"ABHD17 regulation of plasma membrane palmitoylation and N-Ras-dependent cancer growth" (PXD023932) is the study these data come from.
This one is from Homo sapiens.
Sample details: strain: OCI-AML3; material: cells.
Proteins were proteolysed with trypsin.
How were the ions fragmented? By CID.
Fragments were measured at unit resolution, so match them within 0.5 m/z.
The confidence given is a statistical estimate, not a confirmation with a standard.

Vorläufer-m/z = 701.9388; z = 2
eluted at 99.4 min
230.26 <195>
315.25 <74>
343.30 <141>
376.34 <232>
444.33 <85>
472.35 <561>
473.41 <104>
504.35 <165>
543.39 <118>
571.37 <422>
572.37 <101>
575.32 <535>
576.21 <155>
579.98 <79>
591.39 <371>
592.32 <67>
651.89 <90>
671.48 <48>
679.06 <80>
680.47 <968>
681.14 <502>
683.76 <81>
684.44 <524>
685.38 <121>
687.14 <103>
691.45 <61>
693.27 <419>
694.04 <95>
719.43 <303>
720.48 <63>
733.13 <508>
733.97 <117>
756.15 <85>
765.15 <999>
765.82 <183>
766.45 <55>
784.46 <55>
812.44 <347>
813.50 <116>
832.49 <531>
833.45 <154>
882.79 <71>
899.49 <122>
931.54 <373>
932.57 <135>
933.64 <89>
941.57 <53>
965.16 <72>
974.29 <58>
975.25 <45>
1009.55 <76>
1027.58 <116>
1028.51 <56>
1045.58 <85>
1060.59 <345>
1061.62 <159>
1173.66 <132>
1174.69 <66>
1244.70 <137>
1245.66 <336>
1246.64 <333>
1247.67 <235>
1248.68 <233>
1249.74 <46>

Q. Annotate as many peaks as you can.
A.
b2 472.35
y5 832.49
b4 684.44
b3 571.37
precursor-18(2+) 693.27
y6 931.54
y3 591.39
b5 812.44
y7 1060.59
y4 719.43
y1 376.34
y2 504.35
y7 M+1 1061.62
y5 M+1 833.45
b1 343.30
y6 M+1 932.57
b6 899.49
b4 M+1 685.38
a3 543.39
b5 M+1 813.50
b7 1027.58
b2 M+1 473.41
b3 M+1 572.37
a2 444.33
b7-18 1009.55
a1 315.25
y3 M+1 592.32
y4 M+1 720.48
b7 M+1 1028.51
a5 784.46

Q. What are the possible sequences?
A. (tmt)-LEVLQSQK(tmt), probability 99%

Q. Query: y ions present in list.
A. y1, y2, y3, y4, y5, y6 and y7.

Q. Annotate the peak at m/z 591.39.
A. The peak at m/z 591.39 comes from y3, that is, the last 3 residues (SQK), charge 1+.

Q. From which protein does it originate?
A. Tyrosine-protein phosphatase non-receptor type 6 (PTPN6, P29350), residues 523 to 530.

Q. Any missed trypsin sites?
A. No.